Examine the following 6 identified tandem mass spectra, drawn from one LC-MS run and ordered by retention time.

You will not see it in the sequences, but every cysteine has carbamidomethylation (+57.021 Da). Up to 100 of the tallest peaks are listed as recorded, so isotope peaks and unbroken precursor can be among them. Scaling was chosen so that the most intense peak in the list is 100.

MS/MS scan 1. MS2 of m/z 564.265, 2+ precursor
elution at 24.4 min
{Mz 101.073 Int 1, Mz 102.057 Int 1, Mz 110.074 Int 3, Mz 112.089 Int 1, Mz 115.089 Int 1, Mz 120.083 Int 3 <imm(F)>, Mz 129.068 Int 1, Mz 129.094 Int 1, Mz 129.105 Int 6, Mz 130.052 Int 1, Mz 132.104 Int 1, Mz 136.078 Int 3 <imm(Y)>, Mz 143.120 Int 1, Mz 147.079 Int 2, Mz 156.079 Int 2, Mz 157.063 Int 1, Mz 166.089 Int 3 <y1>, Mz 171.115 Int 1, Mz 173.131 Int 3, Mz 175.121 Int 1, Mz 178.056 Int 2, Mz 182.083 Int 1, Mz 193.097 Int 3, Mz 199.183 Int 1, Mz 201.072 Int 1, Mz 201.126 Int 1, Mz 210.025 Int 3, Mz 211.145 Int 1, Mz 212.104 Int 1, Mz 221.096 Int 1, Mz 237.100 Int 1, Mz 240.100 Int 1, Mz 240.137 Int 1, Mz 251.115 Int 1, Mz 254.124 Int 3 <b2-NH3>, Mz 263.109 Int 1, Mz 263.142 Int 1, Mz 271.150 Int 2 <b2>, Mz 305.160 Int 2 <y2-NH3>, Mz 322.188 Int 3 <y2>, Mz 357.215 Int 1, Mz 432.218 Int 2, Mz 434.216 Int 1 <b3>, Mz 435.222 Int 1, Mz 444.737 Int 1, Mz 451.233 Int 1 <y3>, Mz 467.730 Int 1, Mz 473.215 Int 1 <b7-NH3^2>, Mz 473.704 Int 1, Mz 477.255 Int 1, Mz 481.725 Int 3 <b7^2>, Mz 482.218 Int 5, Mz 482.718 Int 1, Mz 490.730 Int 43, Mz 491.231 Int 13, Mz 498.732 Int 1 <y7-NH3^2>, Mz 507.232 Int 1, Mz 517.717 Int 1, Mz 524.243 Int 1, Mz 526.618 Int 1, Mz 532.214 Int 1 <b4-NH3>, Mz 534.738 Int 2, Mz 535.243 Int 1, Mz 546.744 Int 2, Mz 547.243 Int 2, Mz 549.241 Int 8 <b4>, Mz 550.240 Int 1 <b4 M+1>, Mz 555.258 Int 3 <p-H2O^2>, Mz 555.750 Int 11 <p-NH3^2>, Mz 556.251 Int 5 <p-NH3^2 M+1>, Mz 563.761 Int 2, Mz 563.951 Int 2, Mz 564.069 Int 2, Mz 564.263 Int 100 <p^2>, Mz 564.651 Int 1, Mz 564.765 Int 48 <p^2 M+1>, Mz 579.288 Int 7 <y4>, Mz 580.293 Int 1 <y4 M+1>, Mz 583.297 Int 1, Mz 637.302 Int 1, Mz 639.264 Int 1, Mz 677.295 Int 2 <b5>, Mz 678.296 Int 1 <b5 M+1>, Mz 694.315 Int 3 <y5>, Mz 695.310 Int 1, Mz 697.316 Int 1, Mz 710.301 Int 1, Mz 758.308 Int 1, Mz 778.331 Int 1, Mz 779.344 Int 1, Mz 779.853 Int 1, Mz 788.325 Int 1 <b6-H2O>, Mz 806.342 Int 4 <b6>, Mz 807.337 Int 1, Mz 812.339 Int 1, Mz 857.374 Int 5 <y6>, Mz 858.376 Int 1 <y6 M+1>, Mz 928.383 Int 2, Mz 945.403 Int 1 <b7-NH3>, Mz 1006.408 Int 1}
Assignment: NRYDQERF
Probability correct: 99%
PTMs: none; Calculated monoisotopic mass: 1126.5156 Da; Matched intensity: 61%; Bond coverage: 6 of 7; From protein: Parafibromin (CDC73, Q6P1J9)

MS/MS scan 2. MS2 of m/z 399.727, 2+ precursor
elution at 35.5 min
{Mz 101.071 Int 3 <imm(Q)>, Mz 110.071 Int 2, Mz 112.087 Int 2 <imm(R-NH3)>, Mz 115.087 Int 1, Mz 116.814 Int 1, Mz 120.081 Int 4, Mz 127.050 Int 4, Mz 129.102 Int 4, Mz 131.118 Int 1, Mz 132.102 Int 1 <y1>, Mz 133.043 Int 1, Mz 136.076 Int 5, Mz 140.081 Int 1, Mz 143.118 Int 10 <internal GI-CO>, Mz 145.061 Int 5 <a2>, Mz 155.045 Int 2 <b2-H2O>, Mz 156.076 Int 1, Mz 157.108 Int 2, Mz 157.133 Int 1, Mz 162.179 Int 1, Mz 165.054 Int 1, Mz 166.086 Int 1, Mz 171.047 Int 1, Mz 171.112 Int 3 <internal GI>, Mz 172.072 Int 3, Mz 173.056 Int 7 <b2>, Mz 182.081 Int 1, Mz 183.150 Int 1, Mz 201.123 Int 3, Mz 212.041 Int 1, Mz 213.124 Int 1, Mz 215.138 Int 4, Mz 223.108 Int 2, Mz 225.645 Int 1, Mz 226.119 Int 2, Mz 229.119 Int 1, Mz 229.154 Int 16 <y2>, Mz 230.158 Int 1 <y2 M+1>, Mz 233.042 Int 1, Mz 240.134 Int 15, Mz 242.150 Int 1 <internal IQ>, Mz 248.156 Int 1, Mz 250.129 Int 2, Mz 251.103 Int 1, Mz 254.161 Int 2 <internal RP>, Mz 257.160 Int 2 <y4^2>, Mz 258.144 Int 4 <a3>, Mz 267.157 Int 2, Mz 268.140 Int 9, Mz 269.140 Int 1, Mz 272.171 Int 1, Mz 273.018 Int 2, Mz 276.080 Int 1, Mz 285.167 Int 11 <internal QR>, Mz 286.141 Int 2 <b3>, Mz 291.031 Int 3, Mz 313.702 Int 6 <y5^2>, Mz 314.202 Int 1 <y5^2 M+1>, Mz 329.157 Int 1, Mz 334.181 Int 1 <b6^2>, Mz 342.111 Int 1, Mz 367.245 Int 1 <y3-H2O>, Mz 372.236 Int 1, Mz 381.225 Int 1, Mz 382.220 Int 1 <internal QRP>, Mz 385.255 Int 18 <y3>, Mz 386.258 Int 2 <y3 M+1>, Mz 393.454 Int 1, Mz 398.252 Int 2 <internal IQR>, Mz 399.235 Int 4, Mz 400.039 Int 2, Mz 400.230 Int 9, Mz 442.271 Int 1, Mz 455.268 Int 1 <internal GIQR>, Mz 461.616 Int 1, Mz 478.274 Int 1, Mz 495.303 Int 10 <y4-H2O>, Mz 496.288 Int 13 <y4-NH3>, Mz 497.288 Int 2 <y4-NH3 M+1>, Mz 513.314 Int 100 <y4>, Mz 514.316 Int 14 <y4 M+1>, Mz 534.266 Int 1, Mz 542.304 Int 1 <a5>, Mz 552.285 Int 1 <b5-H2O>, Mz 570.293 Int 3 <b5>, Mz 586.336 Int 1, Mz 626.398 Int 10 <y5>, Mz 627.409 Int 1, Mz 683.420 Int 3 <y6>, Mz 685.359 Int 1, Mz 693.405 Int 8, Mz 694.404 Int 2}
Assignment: DGIQRPL
Probability correct: 99%
PTMs: none; Calculated monoisotopic mass: 797.4396 Da; Matched intensity: 68%; Bond coverage: 6 of 6; From protein: V-type proton ATPase catalytic subunit A (ATP6V1A, P38606)

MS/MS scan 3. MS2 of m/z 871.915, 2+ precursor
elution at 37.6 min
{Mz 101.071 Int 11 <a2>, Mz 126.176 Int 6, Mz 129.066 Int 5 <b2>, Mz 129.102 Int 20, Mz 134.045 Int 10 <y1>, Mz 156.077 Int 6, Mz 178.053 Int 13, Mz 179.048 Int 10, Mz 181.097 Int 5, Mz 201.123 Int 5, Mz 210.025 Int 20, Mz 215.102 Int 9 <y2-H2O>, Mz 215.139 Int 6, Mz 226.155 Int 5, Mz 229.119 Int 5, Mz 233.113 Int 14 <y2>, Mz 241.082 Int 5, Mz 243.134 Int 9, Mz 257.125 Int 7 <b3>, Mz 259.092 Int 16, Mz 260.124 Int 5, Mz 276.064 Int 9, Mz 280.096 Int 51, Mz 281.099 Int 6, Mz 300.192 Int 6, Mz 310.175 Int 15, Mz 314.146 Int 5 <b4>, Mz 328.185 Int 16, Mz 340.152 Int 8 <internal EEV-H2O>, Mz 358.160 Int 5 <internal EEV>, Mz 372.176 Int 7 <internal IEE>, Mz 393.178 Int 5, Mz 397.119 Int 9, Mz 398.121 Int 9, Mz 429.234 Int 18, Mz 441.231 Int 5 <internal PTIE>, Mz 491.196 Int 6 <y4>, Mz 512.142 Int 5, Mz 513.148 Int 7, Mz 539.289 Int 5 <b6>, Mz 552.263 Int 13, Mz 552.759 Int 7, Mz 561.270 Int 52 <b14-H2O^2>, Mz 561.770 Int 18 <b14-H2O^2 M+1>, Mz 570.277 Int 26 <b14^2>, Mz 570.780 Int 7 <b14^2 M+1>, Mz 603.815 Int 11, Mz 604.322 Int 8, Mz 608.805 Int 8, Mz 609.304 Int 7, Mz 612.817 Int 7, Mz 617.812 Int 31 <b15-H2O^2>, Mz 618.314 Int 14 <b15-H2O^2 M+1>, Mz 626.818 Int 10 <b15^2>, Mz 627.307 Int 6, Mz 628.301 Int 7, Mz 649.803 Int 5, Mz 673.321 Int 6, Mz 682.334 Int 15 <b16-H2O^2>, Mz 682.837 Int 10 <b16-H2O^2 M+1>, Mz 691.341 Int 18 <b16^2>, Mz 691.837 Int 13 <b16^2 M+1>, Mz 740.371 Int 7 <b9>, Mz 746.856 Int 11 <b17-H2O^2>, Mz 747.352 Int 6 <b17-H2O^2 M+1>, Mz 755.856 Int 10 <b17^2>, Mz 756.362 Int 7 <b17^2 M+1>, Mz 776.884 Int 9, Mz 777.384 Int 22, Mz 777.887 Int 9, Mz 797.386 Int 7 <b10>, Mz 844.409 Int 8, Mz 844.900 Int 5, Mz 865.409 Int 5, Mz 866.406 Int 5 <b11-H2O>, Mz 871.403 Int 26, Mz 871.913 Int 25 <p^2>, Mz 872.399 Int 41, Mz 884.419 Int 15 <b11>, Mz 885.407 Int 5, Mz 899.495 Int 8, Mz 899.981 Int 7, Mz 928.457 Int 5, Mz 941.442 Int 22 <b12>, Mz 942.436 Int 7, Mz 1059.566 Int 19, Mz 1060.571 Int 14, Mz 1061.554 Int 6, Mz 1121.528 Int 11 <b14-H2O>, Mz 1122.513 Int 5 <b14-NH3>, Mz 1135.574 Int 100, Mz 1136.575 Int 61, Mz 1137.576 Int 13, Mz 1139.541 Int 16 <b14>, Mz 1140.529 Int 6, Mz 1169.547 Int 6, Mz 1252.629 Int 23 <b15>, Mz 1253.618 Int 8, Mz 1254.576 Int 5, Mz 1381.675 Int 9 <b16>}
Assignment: GAQGPKGGSGSGPTIEEVD
Probability correct: 99%
PTMs: none; Calculated monoisotopic mass: 1741.8119 Da; Matched intensity: 39%; Bond coverage: 13 of 18; From protein: Heat shock 70 kDa protein 1A (HSPA1A, P0DMV8)

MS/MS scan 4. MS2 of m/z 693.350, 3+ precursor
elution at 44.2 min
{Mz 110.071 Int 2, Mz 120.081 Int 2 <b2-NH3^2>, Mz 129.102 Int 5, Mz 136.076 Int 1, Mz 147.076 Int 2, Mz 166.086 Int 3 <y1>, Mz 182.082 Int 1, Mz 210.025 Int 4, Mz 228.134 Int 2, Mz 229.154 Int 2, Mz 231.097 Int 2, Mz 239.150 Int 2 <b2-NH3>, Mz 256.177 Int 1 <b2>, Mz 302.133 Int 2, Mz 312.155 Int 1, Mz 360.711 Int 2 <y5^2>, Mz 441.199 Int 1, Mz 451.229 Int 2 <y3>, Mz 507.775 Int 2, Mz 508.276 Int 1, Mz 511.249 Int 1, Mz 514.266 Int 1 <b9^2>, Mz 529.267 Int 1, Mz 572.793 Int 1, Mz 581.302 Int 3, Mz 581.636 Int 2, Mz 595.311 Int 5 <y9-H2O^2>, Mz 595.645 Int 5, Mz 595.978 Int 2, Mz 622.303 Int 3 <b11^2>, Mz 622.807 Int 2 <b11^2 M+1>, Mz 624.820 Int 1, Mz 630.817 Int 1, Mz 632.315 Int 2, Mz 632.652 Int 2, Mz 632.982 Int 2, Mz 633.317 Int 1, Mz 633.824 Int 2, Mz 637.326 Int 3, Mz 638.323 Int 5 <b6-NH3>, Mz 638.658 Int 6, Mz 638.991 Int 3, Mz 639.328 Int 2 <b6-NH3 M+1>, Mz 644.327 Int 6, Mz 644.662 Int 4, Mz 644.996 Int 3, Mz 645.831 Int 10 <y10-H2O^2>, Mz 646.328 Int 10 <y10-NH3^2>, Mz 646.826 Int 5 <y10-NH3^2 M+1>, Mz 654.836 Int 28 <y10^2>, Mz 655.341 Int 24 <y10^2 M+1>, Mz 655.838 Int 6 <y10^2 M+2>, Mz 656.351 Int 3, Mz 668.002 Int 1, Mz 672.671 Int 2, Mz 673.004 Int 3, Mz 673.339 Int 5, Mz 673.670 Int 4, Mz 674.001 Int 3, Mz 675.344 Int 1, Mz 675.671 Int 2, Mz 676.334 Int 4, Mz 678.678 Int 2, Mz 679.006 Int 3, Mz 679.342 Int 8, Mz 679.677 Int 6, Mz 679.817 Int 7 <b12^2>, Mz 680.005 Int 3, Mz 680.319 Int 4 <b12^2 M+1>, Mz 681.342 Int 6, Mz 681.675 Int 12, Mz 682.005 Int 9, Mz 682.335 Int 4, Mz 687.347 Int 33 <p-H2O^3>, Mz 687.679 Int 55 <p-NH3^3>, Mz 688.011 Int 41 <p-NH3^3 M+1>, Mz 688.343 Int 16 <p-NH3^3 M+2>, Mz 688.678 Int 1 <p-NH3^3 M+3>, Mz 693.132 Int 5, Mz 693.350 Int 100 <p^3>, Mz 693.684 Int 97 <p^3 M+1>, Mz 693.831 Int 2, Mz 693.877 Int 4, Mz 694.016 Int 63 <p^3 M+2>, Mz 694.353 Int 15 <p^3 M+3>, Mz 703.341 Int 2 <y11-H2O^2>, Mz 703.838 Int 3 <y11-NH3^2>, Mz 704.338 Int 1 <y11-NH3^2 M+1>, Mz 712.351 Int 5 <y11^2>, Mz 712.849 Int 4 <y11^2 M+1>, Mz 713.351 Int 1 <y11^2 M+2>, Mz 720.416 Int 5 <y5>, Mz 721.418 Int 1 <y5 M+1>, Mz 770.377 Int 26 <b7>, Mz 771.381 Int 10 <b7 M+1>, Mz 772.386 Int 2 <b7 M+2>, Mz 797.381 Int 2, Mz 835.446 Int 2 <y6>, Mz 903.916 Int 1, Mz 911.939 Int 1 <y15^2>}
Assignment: VRNVADDTRSEDLRREF
Probability correct: 99%
PTMs: none; Calculated monoisotopic mass: 2077.0301 Da; Matched intensity: 78%; Bond coverage: 8 of 16; From protein: Serine/arginine-rich splicing factor 10 (SRSF10, O75494)

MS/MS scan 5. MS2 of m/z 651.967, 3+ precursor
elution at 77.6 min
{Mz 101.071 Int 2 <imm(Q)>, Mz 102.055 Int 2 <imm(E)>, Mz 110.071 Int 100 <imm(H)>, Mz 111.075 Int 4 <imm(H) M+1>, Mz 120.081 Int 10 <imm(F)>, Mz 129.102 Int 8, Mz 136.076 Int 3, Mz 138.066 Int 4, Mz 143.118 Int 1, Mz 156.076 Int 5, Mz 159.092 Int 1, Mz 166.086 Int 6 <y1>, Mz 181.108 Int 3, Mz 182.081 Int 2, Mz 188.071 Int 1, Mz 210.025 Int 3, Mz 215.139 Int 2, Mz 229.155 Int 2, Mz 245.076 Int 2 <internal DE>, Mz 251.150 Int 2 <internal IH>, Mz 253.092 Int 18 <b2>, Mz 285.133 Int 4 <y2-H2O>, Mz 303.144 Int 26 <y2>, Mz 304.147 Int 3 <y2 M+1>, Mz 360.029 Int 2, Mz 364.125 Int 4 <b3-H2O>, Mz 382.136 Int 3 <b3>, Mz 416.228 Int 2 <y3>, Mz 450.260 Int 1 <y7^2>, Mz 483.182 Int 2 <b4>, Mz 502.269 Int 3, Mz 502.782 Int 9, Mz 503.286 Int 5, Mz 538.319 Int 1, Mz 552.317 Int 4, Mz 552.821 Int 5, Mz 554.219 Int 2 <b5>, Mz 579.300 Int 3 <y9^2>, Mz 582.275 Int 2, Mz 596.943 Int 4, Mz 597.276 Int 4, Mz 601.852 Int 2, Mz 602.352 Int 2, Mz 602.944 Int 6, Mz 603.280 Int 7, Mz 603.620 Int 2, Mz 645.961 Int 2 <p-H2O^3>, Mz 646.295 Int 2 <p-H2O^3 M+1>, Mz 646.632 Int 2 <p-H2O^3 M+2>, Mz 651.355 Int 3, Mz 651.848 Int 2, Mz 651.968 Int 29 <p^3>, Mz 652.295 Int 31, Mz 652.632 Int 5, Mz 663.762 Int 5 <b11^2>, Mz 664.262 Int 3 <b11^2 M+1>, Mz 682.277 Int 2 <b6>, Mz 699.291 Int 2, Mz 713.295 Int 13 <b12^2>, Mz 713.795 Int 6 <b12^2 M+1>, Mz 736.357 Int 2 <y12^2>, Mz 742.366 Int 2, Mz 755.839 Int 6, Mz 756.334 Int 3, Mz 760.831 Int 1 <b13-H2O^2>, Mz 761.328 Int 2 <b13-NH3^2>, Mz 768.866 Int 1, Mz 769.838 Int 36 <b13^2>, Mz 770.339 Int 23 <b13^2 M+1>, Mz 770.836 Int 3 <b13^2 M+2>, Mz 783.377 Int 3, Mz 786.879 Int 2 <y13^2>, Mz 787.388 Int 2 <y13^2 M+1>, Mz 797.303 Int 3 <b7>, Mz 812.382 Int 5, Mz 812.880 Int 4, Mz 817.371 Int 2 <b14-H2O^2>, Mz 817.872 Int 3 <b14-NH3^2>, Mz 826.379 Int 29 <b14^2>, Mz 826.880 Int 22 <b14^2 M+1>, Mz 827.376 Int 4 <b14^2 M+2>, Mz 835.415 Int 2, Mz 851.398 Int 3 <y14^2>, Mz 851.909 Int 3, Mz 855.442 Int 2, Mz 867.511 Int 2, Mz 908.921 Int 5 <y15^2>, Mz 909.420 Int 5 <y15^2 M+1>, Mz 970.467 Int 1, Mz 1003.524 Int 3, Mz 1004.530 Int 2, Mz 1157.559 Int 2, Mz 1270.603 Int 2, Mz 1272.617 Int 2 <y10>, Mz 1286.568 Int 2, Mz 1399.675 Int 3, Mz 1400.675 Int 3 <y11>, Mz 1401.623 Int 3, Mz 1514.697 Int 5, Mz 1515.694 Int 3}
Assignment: HDETAQDEEDRVLIHF
Probability correct: 99%
PTMs: none; Calculated monoisotopic mass: 1952.8864 Da; Matched intensity: 68%; Bond coverage: 13 of 15; From protein: Pleckstrin homology domain-containing family B member 1 (PLEKHB1, Q9UF11)

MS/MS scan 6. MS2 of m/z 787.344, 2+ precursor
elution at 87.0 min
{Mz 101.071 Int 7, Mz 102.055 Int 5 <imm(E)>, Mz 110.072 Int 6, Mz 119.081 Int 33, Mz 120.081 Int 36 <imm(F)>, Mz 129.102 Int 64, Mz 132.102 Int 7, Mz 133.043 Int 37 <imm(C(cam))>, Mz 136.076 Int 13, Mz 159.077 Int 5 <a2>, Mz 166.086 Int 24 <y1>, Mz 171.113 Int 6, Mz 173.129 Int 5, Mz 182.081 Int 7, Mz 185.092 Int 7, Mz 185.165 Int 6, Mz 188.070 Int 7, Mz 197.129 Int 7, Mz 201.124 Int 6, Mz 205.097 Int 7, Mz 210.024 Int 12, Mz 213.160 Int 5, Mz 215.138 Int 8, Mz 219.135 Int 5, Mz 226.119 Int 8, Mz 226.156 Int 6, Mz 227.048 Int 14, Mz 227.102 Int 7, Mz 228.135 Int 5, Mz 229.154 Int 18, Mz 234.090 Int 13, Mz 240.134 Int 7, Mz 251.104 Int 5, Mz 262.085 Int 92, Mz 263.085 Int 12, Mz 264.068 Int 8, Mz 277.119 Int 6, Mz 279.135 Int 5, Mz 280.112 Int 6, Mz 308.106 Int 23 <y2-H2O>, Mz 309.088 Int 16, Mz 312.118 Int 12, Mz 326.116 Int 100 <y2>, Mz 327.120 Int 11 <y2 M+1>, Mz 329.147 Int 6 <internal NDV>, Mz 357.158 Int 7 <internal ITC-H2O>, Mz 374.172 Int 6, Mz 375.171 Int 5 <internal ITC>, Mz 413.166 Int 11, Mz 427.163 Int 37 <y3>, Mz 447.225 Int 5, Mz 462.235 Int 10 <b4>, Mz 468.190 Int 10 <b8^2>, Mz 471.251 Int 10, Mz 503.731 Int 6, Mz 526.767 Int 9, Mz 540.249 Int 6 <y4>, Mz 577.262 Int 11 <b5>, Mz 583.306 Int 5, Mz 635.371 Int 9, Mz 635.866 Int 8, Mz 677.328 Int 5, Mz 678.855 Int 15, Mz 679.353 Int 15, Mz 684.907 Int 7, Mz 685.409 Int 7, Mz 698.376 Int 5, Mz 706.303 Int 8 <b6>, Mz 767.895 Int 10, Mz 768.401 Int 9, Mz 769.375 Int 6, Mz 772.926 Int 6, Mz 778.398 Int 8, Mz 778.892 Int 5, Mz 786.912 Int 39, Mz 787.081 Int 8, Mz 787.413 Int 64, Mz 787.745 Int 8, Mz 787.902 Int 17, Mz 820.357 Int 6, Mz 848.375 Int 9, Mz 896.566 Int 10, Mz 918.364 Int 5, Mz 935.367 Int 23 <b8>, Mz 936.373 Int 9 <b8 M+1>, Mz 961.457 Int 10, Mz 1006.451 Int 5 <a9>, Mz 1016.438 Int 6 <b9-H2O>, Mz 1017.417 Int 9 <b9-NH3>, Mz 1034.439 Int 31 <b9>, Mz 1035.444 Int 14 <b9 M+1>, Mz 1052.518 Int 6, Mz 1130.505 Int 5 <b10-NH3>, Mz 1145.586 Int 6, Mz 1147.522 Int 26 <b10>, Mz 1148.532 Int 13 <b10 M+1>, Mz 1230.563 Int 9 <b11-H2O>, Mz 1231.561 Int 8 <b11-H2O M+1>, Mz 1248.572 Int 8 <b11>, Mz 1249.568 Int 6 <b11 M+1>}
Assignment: GEKFDENDVITCF
Probability correct: 99%
PTMs: only the fixed ones; Calculated monoisotopic mass: 1572.6766 Da; Matched intensity: 39%; Bond coverage: 8 of 12; From protein: Heterogeneous nuclear ribonucleoprotein U (HNRNPU, Q00839)

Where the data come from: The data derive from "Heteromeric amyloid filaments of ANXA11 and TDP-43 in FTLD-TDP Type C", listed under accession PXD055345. The biological source of the sample is Homo sapiens. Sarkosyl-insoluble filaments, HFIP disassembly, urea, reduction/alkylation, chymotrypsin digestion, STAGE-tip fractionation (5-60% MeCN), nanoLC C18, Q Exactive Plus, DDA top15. Recorded for this sample: material: prefrontal cortex, sarkosyl-insoluble filament extract; clinical group: FTLD-TDP type C; extract: sarkosyl-insoluble, chymotrypsin digest; fraction: 1. Proteins were cut into peptides with chymotrypsin. Spectra were acquired by HCD fragmentation; the instrument was Q Exactive Plus.